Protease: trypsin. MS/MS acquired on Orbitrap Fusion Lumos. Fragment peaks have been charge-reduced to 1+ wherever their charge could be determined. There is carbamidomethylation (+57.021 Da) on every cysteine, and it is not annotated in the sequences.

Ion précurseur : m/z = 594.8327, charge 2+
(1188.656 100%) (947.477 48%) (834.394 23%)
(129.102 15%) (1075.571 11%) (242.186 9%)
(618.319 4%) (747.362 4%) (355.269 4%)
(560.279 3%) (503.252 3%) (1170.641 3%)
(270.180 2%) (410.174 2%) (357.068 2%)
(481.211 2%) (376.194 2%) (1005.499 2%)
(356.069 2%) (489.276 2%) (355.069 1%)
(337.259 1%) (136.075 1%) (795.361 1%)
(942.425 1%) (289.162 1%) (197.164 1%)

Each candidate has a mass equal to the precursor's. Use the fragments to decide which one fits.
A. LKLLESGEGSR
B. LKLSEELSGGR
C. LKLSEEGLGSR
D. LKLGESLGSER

(B)
A count of matched b and y ions gives 5 for A, 10 for B, 8 for C and 5 for D.

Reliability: confident, 99%
Matched peaks:
  289.162 y3 +GGR
  376.194 y4 +S
  489.276 y5 +L
  618.319 y6 +E
  747.362 y7 +E
  834.394 y8 +S
  947.477 y9 +L
  1075.571 y10 +K
  242.186 b2 +LK
  355.269 b3 +L
  337.259 b3-H2O
  1188.656 prec